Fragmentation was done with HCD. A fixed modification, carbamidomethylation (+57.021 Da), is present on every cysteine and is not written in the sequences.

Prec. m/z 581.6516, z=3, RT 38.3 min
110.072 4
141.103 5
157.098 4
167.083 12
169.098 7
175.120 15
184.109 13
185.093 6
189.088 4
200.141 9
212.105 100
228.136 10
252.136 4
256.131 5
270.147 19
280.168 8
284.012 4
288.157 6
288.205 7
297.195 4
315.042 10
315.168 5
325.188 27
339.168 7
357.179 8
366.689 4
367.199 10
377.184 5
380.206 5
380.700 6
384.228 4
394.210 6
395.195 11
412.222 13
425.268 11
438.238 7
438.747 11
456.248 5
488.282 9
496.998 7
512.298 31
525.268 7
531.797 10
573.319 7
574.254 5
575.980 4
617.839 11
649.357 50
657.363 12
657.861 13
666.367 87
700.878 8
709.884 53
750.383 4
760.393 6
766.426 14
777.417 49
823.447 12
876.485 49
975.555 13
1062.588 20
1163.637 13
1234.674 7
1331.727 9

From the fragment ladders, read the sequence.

The neutral mass calculated from the precursor m/z 581.6516 and charge 3+ is 1741.933 Da.

Take water plus a proton (19.018) as the start and read the y series from the C-terminus:
y1 175.120: +156.102 = R
y2 288.205: +113.085 = L/I
y3 425.268: +137.063 = H
y4 512.298: +87.030 = S
y5 649.357: +137.059 = H
y6 777.417: +128.060 = Q
y7 876.485: +99.068 = V
y8 975.555: +99.070 = V
y9 1062.588: +87.033 = S
y10 1163.637: +101.049 = T
y11 1234.674: +71.037 = A
y12 1331.727: +97.053 = P
Beyond the last y ion, up to the whole peptide (MH+): 411.21 = a gap that this step does not resolve

Here is the b series, read from the N-terminus and starting from a proton (1.007):
b2 212.105: +211.098 = a gap that fits N + P (order open)
b3 325.188: +113.083 = L/I
b4 412.222: +87.034 = S

Combined: <gap 211.098>LSPATSVVQHSHLR. These steps give only the mass of each gap. L = Leu or Ile.

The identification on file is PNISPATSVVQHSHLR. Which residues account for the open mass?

PN weighs 211.096, for the gap of 211.098.
The peptide's calculated mass is 1741.922 Da.

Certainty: confident
Labelled peaks:
m/z 175.120: y1 +R
m/z 288.205: y2 +L
m/z 425.268: y3 +H
m/z 512.298: y4 +S
m/z 649.357: y5 +H
m/z 777.417: y6 +Q
m/z 876.485: y7 +V
m/z 438.747: y7^2+
m/z 975.555: y8 +V
m/z 488.282: y8^2+
m/z 1062.588: y9 +S
m/z 531.797: y9^2+
m/z 1163.637: y10 +T
m/z 1234.674: y11 +A
m/z 617.839: y11^2+
m/z 1331.727: y12 +P
m/z 666.367: y12^2+
m/z 709.884: y13^2+ +S
m/z 766.426: y14^2+ +I
m/z 823.447: y15^2+ +N
m/z 212.105: b2 +PN
m/z 325.188: b3 +I
m/z 412.222: b4 +S
m/z 760.393: y6-17
m/z 380.206: y6-18^2+
m/z 380.700: y6-17^2+
m/z 573.319: y10-18^2+
m/z 657.363: y12-18^2+
m/z 700.878: y13-18^2+
m/z 394.210: b4-18
m/z 395.195: b4-17
m/z 750.383: b8-18
m/z 184.109: a2
m/z 297.195: a3
m/z 384.228: a4
m/z 575.980: prec-17^3+
m/z 141.103: int(PA-28)
m/z 157.098: int(SP-28)
m/z 167.083: int(SP-18)
m/z 169.098: int(PA)
m/z 185.093: int(SP)
m/z 189.088: int(TS)
m/z 200.141: int(NI-28)
m/z 228.136: int(NI)
m/z 252.136: int(PAT-18)
m/z 256.131: int(SPA)
m/z 270.147: int(PAT)
m/z 288.157: int(TSV)
m/z 315.168: int(NIS)
m/z 357.179: int(SPAT)
m/z 456.248: int(PATSV)
m/z 110.072: Imm-H
m/z 657.861: y12-18^2+ isotope